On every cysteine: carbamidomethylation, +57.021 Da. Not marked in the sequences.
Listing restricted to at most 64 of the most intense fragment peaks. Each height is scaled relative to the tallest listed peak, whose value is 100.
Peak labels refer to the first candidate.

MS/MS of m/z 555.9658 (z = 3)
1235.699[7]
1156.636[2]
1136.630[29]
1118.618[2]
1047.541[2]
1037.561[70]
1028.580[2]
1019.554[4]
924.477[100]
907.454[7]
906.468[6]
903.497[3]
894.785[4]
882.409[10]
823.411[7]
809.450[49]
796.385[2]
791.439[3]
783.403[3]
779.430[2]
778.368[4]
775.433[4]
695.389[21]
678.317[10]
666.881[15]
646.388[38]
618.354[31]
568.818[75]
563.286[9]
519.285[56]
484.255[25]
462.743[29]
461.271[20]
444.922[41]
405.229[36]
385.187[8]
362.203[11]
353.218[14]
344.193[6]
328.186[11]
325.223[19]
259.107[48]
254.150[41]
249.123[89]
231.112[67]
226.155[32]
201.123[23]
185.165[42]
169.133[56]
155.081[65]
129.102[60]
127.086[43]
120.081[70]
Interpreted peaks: 362.203 y3 +QSK | 461.271 y4 +V | 646.388 y6 +GK | 809.450 y7 +Y | 405.229 y7++ | 924.477 y8 +D | 462.743 y8++ | 1037.561 y9 +I | 519.285 y9++ | 1136.630 y10 +V | 568.818 y10++ | 1235.699 y11 +V | 618.354 y11++ | 666.881 y12++ +P | 444.922 y12+++ | 695.389 y13++ +G | 129.102 y1-H2O | 344.193 y3-H2O | 791.439 y7-H2O | 906.468 y8-H2O | 907.454 y8-NH3 | 1019.554 y9-H2O | 1118.618 y10-H2O | 259.107 b2-H2O | 249.123 a2 | 127.086 int GP-CO | 155.081 int GP | 254.150 int GPV | 328.186 int VID | 353.218 int GPVV | 120.081 Imm-F
Peptide call: EFGPVVIDYGKVQSK [confident]
PTMs: none | Error: -1.1 ppm | Share of listed intensity explained: 77% | Bond coverage: 10 of 14 | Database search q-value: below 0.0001 | Protein match: Cytoplasmic dynein 1 heavy chain 1 (DYNC1H1, Q14204) | Residues: 1101-1115 | Protein's organism: Homo sapiens | Measured neutral mass: 1664.876 Da | Residues the ladder does not order: E1-F2, G10-K11, Q13-K15

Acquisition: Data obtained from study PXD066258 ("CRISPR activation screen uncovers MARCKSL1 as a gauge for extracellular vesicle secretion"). Organism: Homo sapiens. Digest: trypsin. The method of fragmentation was HCD.